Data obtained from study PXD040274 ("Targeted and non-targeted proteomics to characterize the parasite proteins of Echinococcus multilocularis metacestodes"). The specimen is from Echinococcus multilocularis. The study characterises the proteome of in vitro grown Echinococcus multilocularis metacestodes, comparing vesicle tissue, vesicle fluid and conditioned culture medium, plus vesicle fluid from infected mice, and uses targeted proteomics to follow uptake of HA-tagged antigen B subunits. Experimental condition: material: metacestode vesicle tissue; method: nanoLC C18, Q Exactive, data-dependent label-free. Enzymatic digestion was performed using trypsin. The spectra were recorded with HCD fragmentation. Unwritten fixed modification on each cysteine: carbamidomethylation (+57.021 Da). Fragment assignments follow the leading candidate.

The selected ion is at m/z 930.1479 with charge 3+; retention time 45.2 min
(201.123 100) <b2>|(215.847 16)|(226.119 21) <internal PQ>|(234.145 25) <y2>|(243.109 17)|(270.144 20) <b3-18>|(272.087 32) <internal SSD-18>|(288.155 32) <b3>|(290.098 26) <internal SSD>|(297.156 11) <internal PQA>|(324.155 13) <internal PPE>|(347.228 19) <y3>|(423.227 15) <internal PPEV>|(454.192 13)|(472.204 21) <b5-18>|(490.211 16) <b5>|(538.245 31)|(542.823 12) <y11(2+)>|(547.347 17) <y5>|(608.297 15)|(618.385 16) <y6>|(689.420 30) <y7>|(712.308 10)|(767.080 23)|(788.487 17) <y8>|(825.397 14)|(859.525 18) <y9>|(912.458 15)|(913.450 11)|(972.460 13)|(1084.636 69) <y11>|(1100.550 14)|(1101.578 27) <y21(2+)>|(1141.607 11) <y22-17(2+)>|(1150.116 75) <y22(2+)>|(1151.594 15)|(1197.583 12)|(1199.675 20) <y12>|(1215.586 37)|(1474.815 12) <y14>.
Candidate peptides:
1. SLSSDPPEVDSSLFKDPQAVAASLLSK (confidence 99%)
Molecular formula: C122H198N30O44; Theoretical neutral mass: 2787.4178 Da; Precursor error: +1.5 ppm; Cleavages seen: 14 of 26; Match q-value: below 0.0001; Protein: Exocyst complex component Sec8 (EmuJ_000773600, A0A068YD72); Species: Echinococcus multilocularis; Residues the ladder does not order: S1-L2, S4-D5, P7-L13, F14-K15, P17-Q18, S23-L24, S26-K27